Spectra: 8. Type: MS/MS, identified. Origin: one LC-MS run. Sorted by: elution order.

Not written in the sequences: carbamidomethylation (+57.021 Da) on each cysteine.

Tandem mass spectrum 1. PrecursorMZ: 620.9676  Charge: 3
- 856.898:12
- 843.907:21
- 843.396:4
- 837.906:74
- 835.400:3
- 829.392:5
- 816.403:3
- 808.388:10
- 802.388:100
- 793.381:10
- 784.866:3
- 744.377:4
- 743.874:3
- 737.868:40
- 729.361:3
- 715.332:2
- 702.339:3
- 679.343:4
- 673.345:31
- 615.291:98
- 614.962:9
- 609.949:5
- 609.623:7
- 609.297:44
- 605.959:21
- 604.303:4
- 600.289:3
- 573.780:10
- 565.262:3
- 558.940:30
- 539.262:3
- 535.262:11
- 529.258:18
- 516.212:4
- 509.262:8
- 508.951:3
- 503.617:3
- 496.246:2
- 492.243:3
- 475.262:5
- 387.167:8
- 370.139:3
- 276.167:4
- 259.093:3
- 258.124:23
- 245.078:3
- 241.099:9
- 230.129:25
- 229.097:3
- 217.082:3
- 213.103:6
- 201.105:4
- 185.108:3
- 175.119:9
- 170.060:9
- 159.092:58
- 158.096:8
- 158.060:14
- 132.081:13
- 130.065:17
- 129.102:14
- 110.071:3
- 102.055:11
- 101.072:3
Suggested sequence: WAEEKAEREQEQATR (near certain, 99%)
Modifications: none | Formula: C77H121N25O29 | Calculated monoisotopic mass: 1859.8762 Da | Error: +2.6 ppm
Peaks accounted for:
- 856.898:12 ?
- 843.907:21 ?
- 843.396:4 y7-H2O
- 837.906:74 y14^2
- 835.400:3 ?
- 829.392:5 y14-NH3^2
- 816.403:3 ?
- 808.388:10 ?
- 802.388:100 y13^2
- 793.381:10 ?
- 784.866:3 ?
- 744.377:4 ?
- 743.874:3 ?
- 737.868:40 y12^2
- 729.361:3 y12-NH3^2
- 715.332:2 ?
- 702.339:3 ?
- 679.343:4 ?
- 673.345:31 y11^2
- 615.291:98 p-NH3^3
- 614.962:9 p-H2O^3
- 609.949:5 ?
- 609.623:7 ?
- 609.297:44 y10^2
- 605.959:21 ?
- 604.303:4 y5
- 600.289:3 y10-H2O^2
- 573.780:10 y9^2
- 565.262:3 b9^2
- 558.940:30 y14^3
- 539.262:3 ?
- 535.262:11 y13^3
- 529.258:18 ?
- 516.212:4 b4
- 509.262:8 y8^2
- 508.951:3 ?
- 503.617:3 ?
- 496.246:2 ?
- 492.243:3 ?
- 475.262:5 y4
- 387.167:8 b3
- 370.139:3 ?
- 276.167:4 y2
- 259.093:3 int(EE)
- 258.124:23 b2
- 245.078:3 ?
- 241.099:9 ?
- 230.129:25 a2
- 229.097:3 ?
- 217.082:3 ?
- 213.103:6 ?
- 201.105:4 ?
- 185.108:3 ?
- 175.119:9 y1
- 170.060:9 ?
- 159.092:58 Imm-W
- 158.096:8 ?
- 158.060:14 ?
- 132.081:13 ?
- 130.065:17 ?
- 129.102:14 ?
- 110.071:3 ?
- 102.055:11 Imm-E
- 101.072:3 Imm-Q

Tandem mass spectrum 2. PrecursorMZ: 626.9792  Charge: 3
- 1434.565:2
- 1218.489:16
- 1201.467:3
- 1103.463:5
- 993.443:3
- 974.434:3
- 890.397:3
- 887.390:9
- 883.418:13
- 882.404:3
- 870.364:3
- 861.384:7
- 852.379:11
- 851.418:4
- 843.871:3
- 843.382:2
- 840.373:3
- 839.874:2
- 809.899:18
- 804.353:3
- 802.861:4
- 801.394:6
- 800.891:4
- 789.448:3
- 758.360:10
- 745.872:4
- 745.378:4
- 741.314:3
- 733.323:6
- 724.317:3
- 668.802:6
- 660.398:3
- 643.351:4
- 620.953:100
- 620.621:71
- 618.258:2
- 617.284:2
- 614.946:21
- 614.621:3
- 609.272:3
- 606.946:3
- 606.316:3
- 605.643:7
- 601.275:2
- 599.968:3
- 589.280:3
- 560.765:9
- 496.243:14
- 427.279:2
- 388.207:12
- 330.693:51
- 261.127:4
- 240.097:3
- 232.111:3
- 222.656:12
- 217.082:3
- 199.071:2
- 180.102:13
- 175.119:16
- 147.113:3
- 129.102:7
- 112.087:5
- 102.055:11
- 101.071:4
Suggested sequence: IM[Oxidation]ENQSEELEEKQKK (very likely, 90%)
Modifications: oxidation on M2 | Formula: C77H131N21O31S | Calculated monoisotopic mass: 1877.9041 Da | Error: +6.2 ppm
Peaks accounted for:
- 1434.565:2 ?
- 1218.489:16 ?
- 1201.467:3 ?
- 1103.463:5 ?
- 993.443:3 ?
- 974.434:3 ?
- 890.397:3 ?
- 887.390:9 ?
- 883.418:13 y14^2
- 882.404:3 ?
- 870.364:3 ?
- 861.384:7 ?
- 852.379:11 ?
- 851.418:4 y14-CH4SO^2
- 843.871:3 ?
- 843.382:2 ?
- 840.373:3 ?
- 839.874:2 ?
- 809.899:18 y13^2
- 804.353:3 ?
- 802.861:4 b13^2
- 801.394:6 y13-NH3^2
- 800.891:4 y13-H2O^2
- 789.448:3 y6
- 758.360:10 ?
- 745.872:4 y12^2 isotope
- 745.378:4 y12^2
- 741.314:3 ?
- 733.323:6 ?
- 724.317:3 ?
- 668.802:6 ?
- 660.398:3 y5
- 643.351:4 ?
- 620.953:100 ?
- 620.621:71 ?
- 618.258:2 ?
- 617.284:2 ?
- 614.946:21 ?
- 614.621:3 ?
- 609.272:3 ?
- 606.946:3 ?
- 606.316:3 ?
- 605.643:7 p-CH4SO^3
- 601.275:2 ?
- 599.968:3 ?
- 589.280:3 y14^3
- 560.765:9 ?
- 496.243:14 ?
- 427.279:2 ?
- 388.207:12 ?
- 330.693:51 ?
- 261.127:4 b2
- 240.097:3 ?
- 232.111:3 ?
- 222.656:12 ?
- 217.082:3 ?
- 199.071:2 ?
- 180.102:13 ?
- 175.119:16 ?
- 147.113:3 y1
- 129.102:7 y1-H2O
- 112.087:5 ?
- 102.055:11 Imm-E
- 101.071:4 Imm-Q

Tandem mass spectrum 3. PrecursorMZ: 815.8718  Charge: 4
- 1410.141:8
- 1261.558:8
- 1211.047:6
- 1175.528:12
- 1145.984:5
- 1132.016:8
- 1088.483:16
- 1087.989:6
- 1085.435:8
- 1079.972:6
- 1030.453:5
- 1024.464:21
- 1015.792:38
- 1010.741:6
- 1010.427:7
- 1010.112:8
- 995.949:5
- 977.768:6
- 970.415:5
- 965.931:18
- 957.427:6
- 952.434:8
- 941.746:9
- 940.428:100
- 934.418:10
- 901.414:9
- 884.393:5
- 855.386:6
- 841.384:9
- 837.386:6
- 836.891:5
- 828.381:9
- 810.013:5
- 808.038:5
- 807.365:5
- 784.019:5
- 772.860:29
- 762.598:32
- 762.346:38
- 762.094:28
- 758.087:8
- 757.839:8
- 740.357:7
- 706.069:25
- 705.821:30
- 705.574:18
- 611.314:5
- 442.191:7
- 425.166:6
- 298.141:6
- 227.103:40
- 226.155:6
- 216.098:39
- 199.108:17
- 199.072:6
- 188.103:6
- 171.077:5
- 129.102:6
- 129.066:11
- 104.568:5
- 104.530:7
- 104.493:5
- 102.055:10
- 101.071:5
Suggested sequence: TNPEPAETASSQGSGENEENKEKEESSAPAR (very likely, 90%)
Modifications: none | Formula: C129H206N40O59 | Calculated monoisotopic mass: 3259.4349 Da | Error: +7.1 ppm
Peaks accounted for:
- 1410.141:8 y27^2
- 1261.558:8 y24^2
- 1211.047:6 y23^2
- 1175.528:12 y22^2
- 1145.984:5 ?
- 1132.016:8 y21^2
- 1088.483:16 y20^2
- 1087.989:6 ?
- 1085.435:8 ?
- 1079.972:6 y20-NH3^2
- 1030.453:5 ?
- 1024.464:21 y19^2
- 1015.792:38 y29^3
- 1010.741:6 ?
- 1010.427:7 ?
- 1010.112:8 ?
- 995.949:5 y18^2
- 977.768:6 ?
- 970.415:5 ?
- 965.931:18 ?
- 957.427:6 ?
- 952.434:8 y17^2
- 941.746:9 ?
- 940.428:100 y27^3
- 934.418:10 ?
- 901.414:9 ?
- 884.393:5 y25^3
- 855.386:6 ?
- 841.384:9 y24^3
- 837.386:6 ?
- 836.891:5 ?
- 828.381:9 y8-H2O
- 810.013:5 ?
- 808.038:5 ?
- 807.365:5 ?
- 784.019:5 y22^3
- 772.860:29 ?
- 762.598:32 y29^4 2nd isotope
- 762.346:38 y29^4 isotope
- 762.094:28 y29^4
- 758.087:8 ?
- 757.839:8 ?
- 740.357:7 ?
- 706.069:25 ?
- 705.821:30 ?
- 705.574:18 ?
- 611.314:5 ?
- 442.191:7 b4
- 425.166:6 b4-NH3
- 298.141:6 int(EPA)
- 227.103:40 int(PE)
- 226.155:6 ?
- 216.098:39 b2
- 199.108:17 int(PE-CO)
- 199.072:6 b2-NH3
- 188.103:6 a2
- 171.077:5 ?
- 129.102:6 ?
- 129.066:11 ?
- 104.568:5 ?
- 104.530:7 ?
- 104.493:5 ?
- 102.055:10 Imm-E
- 101.071:5 Imm-Q

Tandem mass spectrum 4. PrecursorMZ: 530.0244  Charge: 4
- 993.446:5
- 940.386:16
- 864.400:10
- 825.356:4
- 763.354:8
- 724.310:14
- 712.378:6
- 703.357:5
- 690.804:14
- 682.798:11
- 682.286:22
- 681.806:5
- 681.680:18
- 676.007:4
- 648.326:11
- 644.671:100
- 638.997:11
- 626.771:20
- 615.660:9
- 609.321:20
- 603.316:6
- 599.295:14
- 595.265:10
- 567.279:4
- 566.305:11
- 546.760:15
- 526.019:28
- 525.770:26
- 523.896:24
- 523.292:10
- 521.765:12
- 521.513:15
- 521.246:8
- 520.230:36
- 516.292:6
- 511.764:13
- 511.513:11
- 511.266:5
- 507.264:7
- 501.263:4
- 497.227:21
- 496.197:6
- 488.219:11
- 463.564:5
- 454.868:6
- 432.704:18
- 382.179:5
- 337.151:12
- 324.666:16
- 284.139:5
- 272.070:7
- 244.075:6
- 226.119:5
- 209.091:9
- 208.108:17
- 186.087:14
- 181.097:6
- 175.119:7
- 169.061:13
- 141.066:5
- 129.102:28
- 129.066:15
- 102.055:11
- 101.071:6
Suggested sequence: GQSSRPQDRHQKIYNFR (very likely, 90%)
Modifications: none | Formula: C90H141N33O27 | Calculated monoisotopic mass: 2116.0675 Da | Error: +0.5 ppm
Peaks accounted for:
- 993.446:5 ?
- 940.386:16 ?
- 864.400:10 ?
- 825.356:4 ?
- 763.354:8 ?
- 724.310:14 ?
- 712.378:6 y5
- 703.357:5 b12^2
- 690.804:14 ?
- 682.798:11 ?
- 682.286:22 ?
- 681.806:5 ?
- 681.680:18 ?
- 676.007:4 ?
- 648.326:11 b16^3
- 644.671:100 y15^3
- 638.997:11 ?
- 626.771:20 ?
- 615.660:9 y14^3
- 609.321:20 ?
- 603.316:6 ?
- 599.295:14 y4
- 595.265:10 ?
- 567.279:4 ?
- 566.305:11 ?
- 546.760:15 ?
- 526.019:28 p-NH3^4 isotope
- 525.770:26 p-NH3^4
- 523.896:24 ?
- 523.292:10 ?
- 521.765:12 ?
- 521.513:15 ?
- 521.246:8 ?
- 520.230:36 ?
- 516.292:6 ?
- 511.764:13 ?
- 511.513:11 ?
- 511.266:5 ?
- 507.264:7 ?
- 501.263:4 ?
- 497.227:21 ?
- 496.197:6 ?
- 488.219:11 ?
- 463.564:5 ?
- 454.868:6 ?
- 432.704:18 ?
- 382.179:5 ?
- 337.151:12 ?
- 324.666:16 ?
- 284.139:5 ?
- 272.070:7 ?
- 244.075:6 ?
- 226.119:5 ?
- 209.091:9 ?
- 208.108:17 ?
- 186.087:14 b2
- 181.097:6 ?
- 175.119:7 y1
- 169.061:13 b2-NH3
- 141.066:5 ?
- 129.102:28 ?
- 129.066:15 ?
- 102.055:11 ?
- 101.071:6 Imm-Q

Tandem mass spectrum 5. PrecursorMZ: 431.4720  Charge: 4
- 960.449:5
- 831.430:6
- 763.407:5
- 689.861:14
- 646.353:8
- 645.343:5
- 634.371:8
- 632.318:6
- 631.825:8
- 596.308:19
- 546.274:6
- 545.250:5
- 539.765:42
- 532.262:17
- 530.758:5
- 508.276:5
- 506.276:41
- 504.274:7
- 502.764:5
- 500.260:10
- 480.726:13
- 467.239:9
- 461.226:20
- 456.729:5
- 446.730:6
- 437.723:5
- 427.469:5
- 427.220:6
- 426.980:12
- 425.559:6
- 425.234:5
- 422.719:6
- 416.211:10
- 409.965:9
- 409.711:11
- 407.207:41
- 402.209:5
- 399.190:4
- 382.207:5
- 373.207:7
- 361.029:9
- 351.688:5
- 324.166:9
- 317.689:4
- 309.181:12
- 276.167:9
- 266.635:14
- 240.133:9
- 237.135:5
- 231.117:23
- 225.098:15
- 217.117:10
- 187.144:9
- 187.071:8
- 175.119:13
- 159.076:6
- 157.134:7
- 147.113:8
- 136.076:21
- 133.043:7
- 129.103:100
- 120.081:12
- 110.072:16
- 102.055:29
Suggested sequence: SHVHALGEEEKVMTR (near certain, 99%)
Modifications: none | Formula: C72H119N23O24S | Calculated monoisotopic mass: 1721.8519 Da | Error: +4.1 ppm
Peaks accounted for:
- 960.449:5 b9
- 831.430:6 ?
- 763.407:5 y6
- 689.861:14 ?
- 646.353:8 ?
- 645.343:5 b6
- 634.371:8 y5
- 632.318:6 ?
- 631.825:8 y11^2
- 596.308:19 y10^2
- 546.274:6 ?
- 545.250:5 b10^2
- 539.765:42 y9^2
- 532.262:17 b5
- 530.758:5 y9-H2O^2
- 508.276:5 ?
- 506.276:41 y4
- 504.274:7 ?
- 502.764:5 ?
- 500.260:10 y13^3
- 480.726:13 b9^2
- 467.239:9 y12^3
- 461.226:20 b4
- 456.729:5 ?
- 446.730:6 y7^2
- 437.723:5 y7-H2O^2
- 427.469:5 p-NH3^4 isotope
- 427.220:6 p-NH3^4
- 426.980:12 ?
- 425.559:6 ?
- 425.234:5 ?
- 422.719:6 ?
- 416.211:10 b8^2
- 409.965:9 y14^4 isotope
- 409.711:11 y14^4
- 407.207:41 y3
- 402.209:5 ?
- 399.190:4 ?
- 382.207:5 y6^2
- 373.207:7 y6-H2O^2
- 361.029:9 ?
- 351.688:5 b7^2
- 324.166:9 b3
- 317.689:4 y5^2
- 309.181:12 y5-NH3^2
- 276.167:9 y2
- 266.635:14 b5^2
- 240.133:9 ?
- 237.135:5 int(HV)
- 231.117:23 b4^2
- 225.098:15 b2
- 217.117:10 ?
- 187.144:9 ?
- 187.071:8 int(GE)
- 175.119:13 y1
- 159.076:6 int(GE-CO)
- 157.134:7 ?
- 147.113:8 ?
- 136.076:21 ?
- 133.043:7 ?
- 129.103:100 ?
- 120.081:12 ?
- 110.072:16 Imm-H
- 102.055:29 Imm-E

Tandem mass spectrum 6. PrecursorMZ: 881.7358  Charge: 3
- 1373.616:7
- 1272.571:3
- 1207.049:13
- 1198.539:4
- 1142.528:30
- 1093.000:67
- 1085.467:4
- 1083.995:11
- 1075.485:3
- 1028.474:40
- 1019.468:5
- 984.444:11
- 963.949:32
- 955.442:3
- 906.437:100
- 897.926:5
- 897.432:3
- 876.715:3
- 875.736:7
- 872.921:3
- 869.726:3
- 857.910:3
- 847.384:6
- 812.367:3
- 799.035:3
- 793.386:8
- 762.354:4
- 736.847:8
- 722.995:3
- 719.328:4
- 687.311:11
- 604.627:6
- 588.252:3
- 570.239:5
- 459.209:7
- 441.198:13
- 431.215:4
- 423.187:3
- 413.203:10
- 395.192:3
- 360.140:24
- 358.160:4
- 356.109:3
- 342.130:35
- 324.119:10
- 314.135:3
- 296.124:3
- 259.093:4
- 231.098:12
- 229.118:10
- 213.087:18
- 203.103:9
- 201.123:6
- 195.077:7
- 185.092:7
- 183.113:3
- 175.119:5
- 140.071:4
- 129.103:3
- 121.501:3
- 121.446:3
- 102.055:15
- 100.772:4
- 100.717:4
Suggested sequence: ETEVEEDPELVTCKHQCQQQR (near certain, 99%)
Modifications: only the fixed ones | Formula: C106H171N33O42S2 | Calculated monoisotopic mass: 2642.1701 Da | Error: +5.9 ppm
Peaks accounted for:
- 1373.616:7 y10
- 1272.571:3 y9
- 1207.049:13 y19^2
- 1198.539:4 y19-NH3^2
- 1142.528:30 y18^2
- 1093.000:67 y17^2
- 1085.467:4 ?
- 1083.995:11 y17-H2O^2
- 1075.485:3 ?
- 1028.474:40 y16^2
- 1019.468:5 y16-H2O^2
- 984.444:11 y7
- 963.949:32 y15^2
- 955.442:3 y15-NH3^2
- 906.437:100 y14^2
- 897.926:5 y14-NH3^2
- 897.432:3 y14-H2O^2
- 876.715:3 ?
- 875.736:7 p-H2O^3
- 872.921:3 ?
- 869.726:3 ?
- 857.910:3 y13^2
- 847.384:6 y6
- 812.367:3 ?
- 799.035:3 ?
- 793.386:8 y12^2
- 762.354:4 ?
- 736.847:8 y11^2
- 722.995:3 ?
- 719.328:4 y5
- 687.311:11 y10^2
- 604.627:6 ?
- 588.252:3 b5
- 570.239:5 b5-H2O
- 459.209:7 b4
- 441.198:13 b4-H2O
- 431.215:4 a4
- 423.187:3 ?
- 413.203:10 ?
- 395.192:3 ?
- 360.140:24 b3
- 358.160:4 int(EVE)
- 356.109:3 ?
- 342.130:35 b3-H2O
- 324.119:10 ?
- 314.135:3 ?
- 296.124:3 ?
- 259.093:4 int(EE)
- 231.098:12 b2
- 229.118:10 int(EV)
- 213.087:18 b2-H2O
- 203.103:9 a2
- 201.123:6 int(VT)
- 195.077:7 ?
- 185.092:7 ?
- 183.113:3 int(VT-H2O)
- 175.119:5 y1
- 140.071:4 ?
- 129.103:3 ?
- 121.501:3 ?
- 121.446:3 ?
- 102.055:15 a1
- 100.772:4 ?
- 100.717:4 ?

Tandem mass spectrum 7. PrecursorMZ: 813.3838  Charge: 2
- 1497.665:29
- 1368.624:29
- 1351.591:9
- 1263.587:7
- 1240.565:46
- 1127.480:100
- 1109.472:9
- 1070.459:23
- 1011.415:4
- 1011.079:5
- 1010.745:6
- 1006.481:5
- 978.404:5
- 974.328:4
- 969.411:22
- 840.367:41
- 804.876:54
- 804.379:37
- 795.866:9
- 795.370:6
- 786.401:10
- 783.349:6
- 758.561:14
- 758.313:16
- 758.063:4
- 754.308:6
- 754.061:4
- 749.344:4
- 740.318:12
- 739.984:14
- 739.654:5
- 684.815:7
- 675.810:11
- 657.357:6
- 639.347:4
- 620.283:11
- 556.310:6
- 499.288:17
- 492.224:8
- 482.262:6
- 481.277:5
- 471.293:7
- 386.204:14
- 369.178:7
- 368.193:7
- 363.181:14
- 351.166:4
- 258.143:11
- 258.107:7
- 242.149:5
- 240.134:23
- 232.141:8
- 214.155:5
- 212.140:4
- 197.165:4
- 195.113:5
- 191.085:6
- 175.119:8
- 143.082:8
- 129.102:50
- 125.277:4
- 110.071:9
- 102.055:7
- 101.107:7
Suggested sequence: KEQLGTEGYQEMGR (near certain, 99%)
Modifications: none | Formula: C67H108N20O25S | Calculated monoisotopic mass: 1624.7515 Da | Error: +0.9 ppm
Peaks accounted for:
- 1497.665:29 y13
- 1368.624:29 y12
- 1351.591:9 y12-NH3
- 1263.587:7 b11
- 1240.565:46 y11
- 1127.480:100 y10
- 1109.472:9 y10-H2O
- 1070.459:23 y9
- 1011.415:4 ?
- 1011.079:5 ?
- 1010.745:6 ?
- 1006.481:5 b9
- 978.404:5 ?
- 974.328:4 ?
- 969.411:22 y8
- 840.367:41 y7
- 804.876:54 p-NH3^2
- 804.379:37 p-H2O^2
- 795.866:9 ?
- 795.370:6 ?
- 786.401:10 b7
- 783.349:6 y6
- 758.561:14 ?
- 758.313:16 ?
- 758.063:4 ?
- 754.308:6 ?
- 754.061:4 ?
- 749.344:4 y13^2
- 740.318:12 ?
- 739.984:14 ?
- 739.654:5 ?
- 684.815:7 y12^2
- 675.810:11 y12-H2O^2
- 657.357:6 b6
- 639.347:4 b6-H2O
- 620.283:11 y5
- 556.310:6 b5
- 499.288:17 b4
- 492.224:8 y4
- 482.262:6 b4-NH3
- 481.277:5 b4-H2O
- 471.293:7 a4
- 386.204:14 b3
- 369.178:7 b3-NH3
- 368.193:7 b3-H2O
- 363.181:14 y3
- 351.166:4 ?
- 258.143:11 b2
- 258.107:7 int(EQ)
- 242.149:5 int(QL)
- 240.134:23 b2-H2O
- 232.141:8 y2
- 214.155:5 int(QL-CO)
- 212.140:4 ?
- 197.165:4 ?
- 195.113:5 ?
- 191.085:6 ?
- 175.119:8 y1
- 143.082:8 ?
- 129.102:50 ?
- 125.277:4 ?
- 110.071:9 ?
- 102.055:7 Imm-E
- 101.107:7 a1

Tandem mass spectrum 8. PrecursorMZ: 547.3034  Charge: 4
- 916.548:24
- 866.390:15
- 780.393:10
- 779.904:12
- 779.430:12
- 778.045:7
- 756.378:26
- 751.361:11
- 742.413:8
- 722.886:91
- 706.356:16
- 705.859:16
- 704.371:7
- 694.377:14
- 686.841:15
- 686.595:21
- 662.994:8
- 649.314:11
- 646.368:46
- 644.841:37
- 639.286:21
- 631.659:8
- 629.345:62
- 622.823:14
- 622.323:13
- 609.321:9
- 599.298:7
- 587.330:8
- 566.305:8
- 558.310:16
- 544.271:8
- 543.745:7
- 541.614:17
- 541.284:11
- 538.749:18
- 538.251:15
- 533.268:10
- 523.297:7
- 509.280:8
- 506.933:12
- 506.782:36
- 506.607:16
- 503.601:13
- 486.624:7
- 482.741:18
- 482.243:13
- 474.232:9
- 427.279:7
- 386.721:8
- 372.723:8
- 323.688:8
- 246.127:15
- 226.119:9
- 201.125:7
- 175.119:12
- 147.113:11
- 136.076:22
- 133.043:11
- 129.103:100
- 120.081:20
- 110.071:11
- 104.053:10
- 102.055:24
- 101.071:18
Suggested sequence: KQAVMAIGVDEQPSKESLKK (very likely, 90%)
Modifications: none | Formula: C94H164N26O31S | Calculated monoisotopic mass: 2185.1777 Da | Error: +3.1 ppm
Peaks accounted for:
- 916.548:24 y8
- 866.390:15 ?
- 780.393:10 ?
- 779.904:12 ?
- 779.430:12 y14^2
- 778.045:7 ?
- 756.378:26 ?
- 751.361:11 ?
- 742.413:8 ?
- 722.886:91 y13^2
- 706.356:16 ?
- 705.859:16 ?
- 704.371:7 ?
- 694.377:14 y12^2
- 686.841:15 ?
- 686.595:21 ?
- 662.994:8 ?
- 649.314:11 ?
- 646.368:46 ?
- 644.841:37 y11^2
- 639.286:21 ?
- 631.659:8 ?
- 629.345:62 b6
- 622.823:14 ?
- 622.323:13 ?
- 609.321:9 ?
- 599.298:7 ?
- 587.330:8 y10^2
- 566.305:8 ?
- 558.310:16 b5
- 544.271:8 ?
- 543.745:7 ?
- 541.614:17 ?
- 541.284:11 b5-NH3
- 538.749:18 ?
- 538.251:15 ?
- 533.268:10 ?
- 523.297:7 ?
- 509.280:8 ?
- 506.933:12 ?
- 506.782:36 ?
- 506.607:16 ?
- 503.601:13 ?
- 486.624:7 ?
- 482.741:18 ?
- 482.243:13 ?
- 474.232:9 ?
- 427.279:7 ?
- 386.721:8 ?
- 372.723:8 ?
- 323.688:8 ?
- 246.127:15 ?
- 226.119:9 ?
- 201.125:7 ?
- 175.119:12 ?
- 147.113:11 y1
- 136.076:22 ?
- 133.043:11 ?
- 129.103:100 y1-H2O
- 120.081:20 b2-H2O^2
- 110.071:11 ?
- 104.053:10 Imm-M
- 102.055:24 Imm-E
- 101.071:18 Imm-Q

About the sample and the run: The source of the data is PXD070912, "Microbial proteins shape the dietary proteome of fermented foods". Metaproteomic survey of 17 fermented foods, each analysed in triplicate, to measure how much microbial protein contributes to the food proteome. This subset holds three tempeh runs. Recorded for this sample: material: tempeh; extract: SDS lysate, S-Trap tryptic peptides. Proteins were subjected to digestion with trypsin. How were the spectra acquired? On Orbitrap Exploris 480, using HCD.